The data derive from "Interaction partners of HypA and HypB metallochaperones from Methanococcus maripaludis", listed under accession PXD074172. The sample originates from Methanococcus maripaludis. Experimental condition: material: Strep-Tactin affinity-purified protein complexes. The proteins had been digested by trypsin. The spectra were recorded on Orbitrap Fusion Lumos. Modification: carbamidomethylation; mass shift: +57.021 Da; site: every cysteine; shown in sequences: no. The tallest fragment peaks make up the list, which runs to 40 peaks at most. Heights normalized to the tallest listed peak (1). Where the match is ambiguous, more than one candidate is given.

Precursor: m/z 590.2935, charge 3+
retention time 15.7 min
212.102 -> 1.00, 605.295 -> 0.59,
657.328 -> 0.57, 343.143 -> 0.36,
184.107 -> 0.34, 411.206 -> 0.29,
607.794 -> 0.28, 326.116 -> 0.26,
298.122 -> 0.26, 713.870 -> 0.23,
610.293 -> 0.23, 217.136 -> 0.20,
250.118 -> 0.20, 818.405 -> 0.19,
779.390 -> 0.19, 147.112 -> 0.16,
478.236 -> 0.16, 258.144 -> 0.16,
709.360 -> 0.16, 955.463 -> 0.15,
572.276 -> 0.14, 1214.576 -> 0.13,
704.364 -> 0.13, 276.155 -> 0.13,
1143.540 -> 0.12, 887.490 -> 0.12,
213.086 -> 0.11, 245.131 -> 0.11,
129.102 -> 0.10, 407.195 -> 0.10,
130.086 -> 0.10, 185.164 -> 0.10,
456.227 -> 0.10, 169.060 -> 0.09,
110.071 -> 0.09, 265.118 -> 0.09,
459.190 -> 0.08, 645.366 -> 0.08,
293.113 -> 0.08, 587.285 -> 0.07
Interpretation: (+26.02)-ANMIVASTHNVPTMEK (85%)
Modified residues: an acetaldehyde adduct on the N-terminus
Monoisotopic mass: 1767.8648 Da
Precursor mass error: -3.4 ppm
Share of listed intensity explained: 78%
Bonds covered: 12 of 15
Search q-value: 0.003
Precursor neutral mass: 1767.859 Da
Residues whose order the peaks leave open: A1-N2, S7-T8, P12-T13
Fragment ions: 212.10 b2 | 605.30 y5 | 657.33 y12^2+ | 343.14 b3 | 184.11 a2 | 607.79 y11^2+ | 326.12 b3-NH3 | 713.87 y13^2+ | 217.14 int MI-CO | 818.41 y7 | 779.39 y14^2+ | 147.11 y1 | 478.24 y8^2+ | 258.14 y2-H2O | 955.46 y8 | 572.28 y10^2+ | 1214.58 y11 | 704.36 y6 | 276.16 y2 | 1143.54 y10 | 245.13 int MI | 129.10 y1-H2O | 407.20 y3 | 130.09 y1-NH3 | 456.23 b4 | 110.07 immonium H | 459.19 int PTME | 587.29 y5-H2O